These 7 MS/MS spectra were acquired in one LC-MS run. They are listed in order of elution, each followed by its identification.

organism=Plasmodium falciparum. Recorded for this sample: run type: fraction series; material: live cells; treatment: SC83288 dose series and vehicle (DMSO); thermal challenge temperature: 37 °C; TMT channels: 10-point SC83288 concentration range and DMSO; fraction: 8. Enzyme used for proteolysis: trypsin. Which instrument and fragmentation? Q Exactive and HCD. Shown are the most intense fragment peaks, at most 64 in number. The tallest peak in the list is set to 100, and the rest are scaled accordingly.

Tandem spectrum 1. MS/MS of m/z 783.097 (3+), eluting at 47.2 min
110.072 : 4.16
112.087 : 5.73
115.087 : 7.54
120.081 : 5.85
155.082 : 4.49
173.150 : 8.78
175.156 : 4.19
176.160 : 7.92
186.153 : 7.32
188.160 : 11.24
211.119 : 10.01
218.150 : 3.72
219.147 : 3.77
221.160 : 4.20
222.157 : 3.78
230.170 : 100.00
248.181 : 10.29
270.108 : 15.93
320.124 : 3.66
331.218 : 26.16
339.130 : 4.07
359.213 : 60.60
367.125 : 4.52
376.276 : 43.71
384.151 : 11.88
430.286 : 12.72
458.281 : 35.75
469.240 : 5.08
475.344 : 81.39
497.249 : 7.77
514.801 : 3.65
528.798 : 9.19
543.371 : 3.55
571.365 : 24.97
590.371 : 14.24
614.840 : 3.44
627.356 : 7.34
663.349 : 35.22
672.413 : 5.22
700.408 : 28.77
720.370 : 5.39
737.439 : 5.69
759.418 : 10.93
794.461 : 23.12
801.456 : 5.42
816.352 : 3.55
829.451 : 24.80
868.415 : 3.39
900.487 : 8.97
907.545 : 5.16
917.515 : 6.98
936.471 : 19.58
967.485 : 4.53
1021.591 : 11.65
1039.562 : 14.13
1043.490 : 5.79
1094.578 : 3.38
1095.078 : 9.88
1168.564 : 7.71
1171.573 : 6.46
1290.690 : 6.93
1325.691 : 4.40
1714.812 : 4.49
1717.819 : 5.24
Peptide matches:
1) (tmt)-EVLEEARPGDNIGFN(deam)VK(tmt) with an M+1 precursor - good
Fragment ions: 376.276 [y1], 475.344 [y2], 590.371 [y3], 737.439 [y4], 794.461 [y5], 907.545 [y6], 1021.591 [y7], 1290.690 [y10], 759.418 [y12^2+], 359.213 [b1], 458.281 [b2], 571.365 [b3], 700.408 [b4], 829.451 [b5], 900.487 [b6], 528.798 [b7^2+], 1325.691 [b10], 663.349 [b10^2+], 720.370 [b11^2+], 936.471 [b15^2+], 1039.562 [b7-NH3], 331.218 [a1], 430.286 [a2], 543.371 [a3], 672.413 [a4], 801.456 [a5], 155.082 [internal PG], 270.108 [internal PGD], 320.124 [internal GFN(deam)], 384.151 [internal PGDN], 112.087 [imm R-NH3], 120.081 [imm F], 230.170 [intact tag]

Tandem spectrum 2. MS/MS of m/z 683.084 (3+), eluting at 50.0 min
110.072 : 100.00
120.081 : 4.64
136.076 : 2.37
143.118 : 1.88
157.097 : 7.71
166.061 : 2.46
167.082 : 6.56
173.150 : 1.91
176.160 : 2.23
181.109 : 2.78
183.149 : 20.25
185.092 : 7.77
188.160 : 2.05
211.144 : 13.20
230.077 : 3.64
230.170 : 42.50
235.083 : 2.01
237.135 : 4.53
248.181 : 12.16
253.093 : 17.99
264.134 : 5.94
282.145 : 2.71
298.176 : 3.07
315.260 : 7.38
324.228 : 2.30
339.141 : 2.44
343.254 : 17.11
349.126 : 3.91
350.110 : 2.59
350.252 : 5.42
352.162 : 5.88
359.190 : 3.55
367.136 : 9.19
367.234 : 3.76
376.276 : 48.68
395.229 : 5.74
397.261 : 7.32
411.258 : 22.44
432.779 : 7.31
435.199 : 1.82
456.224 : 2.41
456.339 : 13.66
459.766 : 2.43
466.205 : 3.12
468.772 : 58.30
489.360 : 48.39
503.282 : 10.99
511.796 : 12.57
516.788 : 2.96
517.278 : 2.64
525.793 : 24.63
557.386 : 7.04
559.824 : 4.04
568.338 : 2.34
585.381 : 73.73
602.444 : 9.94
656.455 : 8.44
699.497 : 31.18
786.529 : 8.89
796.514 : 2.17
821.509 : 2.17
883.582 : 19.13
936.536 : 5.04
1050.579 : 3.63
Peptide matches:
1) (tmt)-IIEVHDNIPSPIIK(tmt) with an M+1 precursor - firm
Fragment ions: 376.276 [y1], 489.360 [y2], 602.444 [y3], 699.497 [y4], 350.252 [y4^2+], 786.529 [y5], 883.582 [y6], 343.254 [b1], 456.339 [b2], 585.381 [b3], 821.509 [b5], 411.258 [b5^2+], 936.536 [b6], 468.772 [b6^2+], 1050.579 [b7], 525.793 [b7^2+], 459.766 [b6-H2O^2+], 516.788 [b7-H2O^2+], 517.278 [b7-NH3^2+], 315.260 [a1], 557.386 [a3], 157.097 [internal PS-CO], 167.082 [internal PS-H2O], 183.149 [internal IP-CO], 185.092 [internal PS], 211.144 [internal IP], 230.077 [internal DN], 237.135 [internal VH], 253.093 [internal HD], 264.134 [internal PSP-H2O], 282.145 [internal PSP], 298.176 [internal IPS], 324.228 [internal PII], 352.162 [internal VHD], 367.136 [internal HDN], 395.229 [internal IPSP], 466.205 [internal VHDN], 110.072 [imm H], 230.170 [intact tag]

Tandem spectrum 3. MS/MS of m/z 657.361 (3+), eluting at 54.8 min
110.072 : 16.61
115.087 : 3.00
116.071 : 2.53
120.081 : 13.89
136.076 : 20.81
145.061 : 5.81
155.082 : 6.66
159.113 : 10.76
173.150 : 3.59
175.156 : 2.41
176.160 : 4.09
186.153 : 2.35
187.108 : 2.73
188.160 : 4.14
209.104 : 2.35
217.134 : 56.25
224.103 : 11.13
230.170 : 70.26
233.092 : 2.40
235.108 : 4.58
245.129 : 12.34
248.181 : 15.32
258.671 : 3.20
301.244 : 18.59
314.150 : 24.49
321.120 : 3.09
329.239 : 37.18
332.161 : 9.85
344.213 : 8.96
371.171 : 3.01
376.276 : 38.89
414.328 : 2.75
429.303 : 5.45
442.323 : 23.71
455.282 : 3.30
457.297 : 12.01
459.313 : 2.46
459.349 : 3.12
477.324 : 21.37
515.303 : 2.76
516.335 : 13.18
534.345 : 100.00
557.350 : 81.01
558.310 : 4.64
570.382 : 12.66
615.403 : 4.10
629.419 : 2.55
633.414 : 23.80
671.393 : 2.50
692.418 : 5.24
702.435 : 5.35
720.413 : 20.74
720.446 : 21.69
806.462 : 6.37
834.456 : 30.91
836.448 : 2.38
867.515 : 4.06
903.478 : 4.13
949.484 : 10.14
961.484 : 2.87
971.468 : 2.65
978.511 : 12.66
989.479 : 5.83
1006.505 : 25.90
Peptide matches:
1) (tmt)-VLDYNN(deam)GPFSVGTK(tmt) - good
Fragment ions: 376.276 [y1], 477.324 [y2], 534.345 [y3], 633.414 [y4], 720.446 [y5], 867.515 [y6], 329.239 [b1], 442.323 [b2], 557.350 [b3], 720.413 [b4], 834.456 [b5], 949.484 [b6], 1006.505 [b7], 459.313 [y2-H2O], 516.335 [y3-H2O], 258.671 [y3-H2O^2+], 615.403 [y4-H2O], 702.435 [y5-H2O], 989.479 [b7-NH3], 301.244 [a1], 414.328 [a2], 692.418 [a4], 806.462 [a5], 978.511 [a7], 155.082 [internal GP], 159.113 [internal SV-CO], 187.108 [internal SV], 217.134 [internal PF-CO], 235.108 [internal FS], 245.129 [internal PF], 314.150 [internal PFS-H2O], 332.161 [internal PFS], 120.081 [imm F], 136.076 [imm Y], 230.170 [intact tag]

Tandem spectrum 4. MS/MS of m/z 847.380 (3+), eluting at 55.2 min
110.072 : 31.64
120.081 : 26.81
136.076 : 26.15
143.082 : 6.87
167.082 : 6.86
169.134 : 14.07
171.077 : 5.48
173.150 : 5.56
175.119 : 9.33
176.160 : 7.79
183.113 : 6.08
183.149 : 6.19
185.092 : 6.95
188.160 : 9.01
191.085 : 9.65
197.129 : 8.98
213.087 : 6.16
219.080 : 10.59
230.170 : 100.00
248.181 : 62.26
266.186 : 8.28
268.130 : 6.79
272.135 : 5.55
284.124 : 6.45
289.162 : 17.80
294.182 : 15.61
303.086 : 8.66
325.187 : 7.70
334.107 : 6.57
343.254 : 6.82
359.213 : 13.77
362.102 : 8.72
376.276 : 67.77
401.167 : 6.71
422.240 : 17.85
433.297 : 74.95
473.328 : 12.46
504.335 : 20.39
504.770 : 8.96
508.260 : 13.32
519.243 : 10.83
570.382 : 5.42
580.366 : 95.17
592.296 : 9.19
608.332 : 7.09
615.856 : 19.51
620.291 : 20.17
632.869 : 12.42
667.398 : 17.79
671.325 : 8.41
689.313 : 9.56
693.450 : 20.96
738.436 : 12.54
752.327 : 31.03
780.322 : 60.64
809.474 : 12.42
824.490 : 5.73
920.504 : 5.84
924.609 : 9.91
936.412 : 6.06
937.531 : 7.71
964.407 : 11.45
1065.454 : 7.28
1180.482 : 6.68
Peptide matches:
1) (tmt)-EC(cam)TC(cam)PSTN(deam)SSMDDMIFGK(tmt) with an M+1 precursor - good
Fragment ions: 376.276 [y1], 433.297 [y2], 580.366 [y3], 693.450 [y4], 824.490 [y5], 359.213 [b1], 519.243 [b2], 620.291 [b3], 780.322 [b4], 964.407 [b6], 1065.454 [b7], 1180.482 [b8], 671.325 [y10-H2O^2+], 592.296 [a3], 752.327 [a4], 936.412 [a6], 334.107 [internal SMD], 362.102 [internal MDD], 401.167 [internal PSTN(deam)], 120.081 [imm F], 230.170 [intact tag]

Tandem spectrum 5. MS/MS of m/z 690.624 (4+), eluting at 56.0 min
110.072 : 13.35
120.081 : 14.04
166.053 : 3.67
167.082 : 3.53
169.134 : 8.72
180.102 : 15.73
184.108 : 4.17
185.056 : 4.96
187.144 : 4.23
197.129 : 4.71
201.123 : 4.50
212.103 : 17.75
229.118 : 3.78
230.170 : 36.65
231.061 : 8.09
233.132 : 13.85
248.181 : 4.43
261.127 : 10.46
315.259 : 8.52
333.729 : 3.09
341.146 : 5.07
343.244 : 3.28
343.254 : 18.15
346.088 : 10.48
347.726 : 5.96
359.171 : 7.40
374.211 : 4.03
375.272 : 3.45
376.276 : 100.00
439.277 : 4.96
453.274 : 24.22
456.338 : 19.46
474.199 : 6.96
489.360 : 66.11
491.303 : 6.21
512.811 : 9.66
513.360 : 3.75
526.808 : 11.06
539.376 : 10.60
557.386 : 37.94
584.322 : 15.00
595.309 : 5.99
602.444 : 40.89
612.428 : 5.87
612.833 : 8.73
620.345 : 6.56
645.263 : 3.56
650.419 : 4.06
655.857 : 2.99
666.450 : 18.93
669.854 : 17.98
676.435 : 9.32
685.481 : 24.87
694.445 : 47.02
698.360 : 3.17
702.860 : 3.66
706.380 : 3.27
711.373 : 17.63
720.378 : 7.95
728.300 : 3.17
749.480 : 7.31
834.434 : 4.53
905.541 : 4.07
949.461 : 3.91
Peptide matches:
1) (tmt)-IITHPNFN(deam)GNTLDN(deam)DIM(ox)LIK(tmt) - firm
Fragment ions: 376.276 [y1], 489.360 [y2], 602.444 [y3], 749.480 [y4], 343.254 [b1], 456.338 [b2], 557.386 [b3], 694.445 [b4], 347.726 [b4^2+], 905.541 [b6], 453.274 [b6^2+], 526.808 [b7^2+], 584.322 [b8^2+], 612.833 [b9^2+], 669.854 [b10^2+], 720.378 [b11^2+], 834.434 [b13^2+], 949.461 [b15^2+], 685.481 [y4-CH4SO], 539.376 [b3-H2O], 676.435 [b4-H2O], 711.373 [b11-H2O^2+], 315.259 [a1], 666.450 [a4], 184.108 [internal PN-CO], 201.123 [internal LD-CO], 212.103 [internal PN], 229.118 [internal LD], 231.061 [internal DN(deam)], 233.132 [internal IM(ox)-CO], 261.127 [internal IM(ox)], 346.088 [internal DN(deam)D], 359.171 [internal PNF], 374.211 [internal IM(ox)L], 474.199 [internal PNFN(deam)], 645.263 [internal PNFN(deam)GN], 110.072 [imm H], 120.081 [imm F], 230.170 [intact tag]

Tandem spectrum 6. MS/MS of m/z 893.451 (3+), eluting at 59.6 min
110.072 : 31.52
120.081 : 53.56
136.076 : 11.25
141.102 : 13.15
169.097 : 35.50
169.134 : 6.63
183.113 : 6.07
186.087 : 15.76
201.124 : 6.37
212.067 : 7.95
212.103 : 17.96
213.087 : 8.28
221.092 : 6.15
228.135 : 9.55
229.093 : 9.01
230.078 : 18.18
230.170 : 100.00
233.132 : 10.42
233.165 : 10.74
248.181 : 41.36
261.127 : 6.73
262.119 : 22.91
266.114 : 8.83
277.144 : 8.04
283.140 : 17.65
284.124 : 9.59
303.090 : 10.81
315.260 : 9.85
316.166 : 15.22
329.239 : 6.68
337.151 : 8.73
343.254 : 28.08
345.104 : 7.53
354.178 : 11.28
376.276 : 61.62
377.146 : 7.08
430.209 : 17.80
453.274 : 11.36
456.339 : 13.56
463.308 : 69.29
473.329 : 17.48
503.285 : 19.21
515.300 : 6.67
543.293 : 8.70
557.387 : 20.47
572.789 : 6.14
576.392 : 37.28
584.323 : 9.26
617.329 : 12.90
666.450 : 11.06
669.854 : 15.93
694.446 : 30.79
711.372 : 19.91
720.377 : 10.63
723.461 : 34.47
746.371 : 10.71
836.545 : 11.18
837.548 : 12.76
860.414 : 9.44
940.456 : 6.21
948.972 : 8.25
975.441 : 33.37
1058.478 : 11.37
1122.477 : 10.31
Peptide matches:
1) (tmt)-LC(cam)NENDM(ox)INNDNFLFLSK(tmt) with an M+3 precursor - firm
Fragment ions: 376.276 [y1], 463.308 [y2], 576.392 [y3], 723.461 [y4], 836.545 [y5], 343.254 [b1], 503.285 [b2], 617.329 [b3], 746.371 [b4], 860.414 [b5], 975.441 [b6], 1122.477 [b7], 1058.478 [b7-CH4SO], 315.260 [a1], 377.146 [internal DNF], 120.081 [imm F], 230.170 [intact tag], 837.548 [y5 13C]

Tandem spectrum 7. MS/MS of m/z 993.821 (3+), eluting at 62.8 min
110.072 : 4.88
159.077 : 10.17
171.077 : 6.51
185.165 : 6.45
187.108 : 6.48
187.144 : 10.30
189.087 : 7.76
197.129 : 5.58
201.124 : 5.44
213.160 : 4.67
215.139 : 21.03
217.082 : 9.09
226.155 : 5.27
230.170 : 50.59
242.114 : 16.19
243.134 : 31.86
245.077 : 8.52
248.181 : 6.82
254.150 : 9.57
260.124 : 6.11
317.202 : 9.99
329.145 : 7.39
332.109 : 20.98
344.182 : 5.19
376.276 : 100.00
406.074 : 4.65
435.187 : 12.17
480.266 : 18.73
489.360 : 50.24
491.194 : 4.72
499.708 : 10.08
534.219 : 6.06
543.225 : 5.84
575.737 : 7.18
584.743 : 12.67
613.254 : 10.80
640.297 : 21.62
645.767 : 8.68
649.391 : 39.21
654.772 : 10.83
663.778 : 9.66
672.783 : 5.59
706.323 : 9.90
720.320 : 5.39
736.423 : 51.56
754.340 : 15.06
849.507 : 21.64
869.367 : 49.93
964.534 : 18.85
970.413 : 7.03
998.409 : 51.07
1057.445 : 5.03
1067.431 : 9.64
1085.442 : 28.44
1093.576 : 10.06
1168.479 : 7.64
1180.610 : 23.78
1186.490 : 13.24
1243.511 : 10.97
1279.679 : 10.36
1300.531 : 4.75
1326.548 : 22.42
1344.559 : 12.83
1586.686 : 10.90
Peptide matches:
1) (tmt)-SYC(cam)NDQ(deam)STGTLEIVSEDLSC(cam)LK(tmt) with an M+1 precursor - good
Fragment ions: 376.276 [y1], 489.360 [y2], 649.391 [y3], 736.423 [y4], 849.507 [y5], 964.534 [y6], 1093.576 [y7], 1180.610 [y8], 1279.679 [y9], 317.202 [b1], 480.266 [b2], 640.297 [b3], 754.340 [b4], 869.367 [b5], 998.409 [b6], 1085.442 [b7], 1186.490 [b8], 1243.511 [b9], 1344.559 [b10], 1586.686 [b12], 1067.431 [b7-H2O], 1168.479 [b8-H2O], 1326.548 [b10-H2O], 970.413 [a6], 1057.445 [a7], 159.077 [internal TG], 171.077 [internal ST-H2O], 185.165 [internal IV-CO], 187.108 [internal VS], 187.144 [internal TL-CO], 189.087 [internal ST], 197.129 [internal TL-H2O], 201.124 [internal LS], 213.160 [internal IV], 215.139 [internal TL], 217.082 [internal Q(deam)S], 242.114 [internal TGT-H2O], 243.134 [internal LE], 245.077 [internal DQ(deam)], 260.124 [internal TGT], 332.109 [internal DQ(deam)S], 344.182 [internal TLE], 230.170 [intact tag]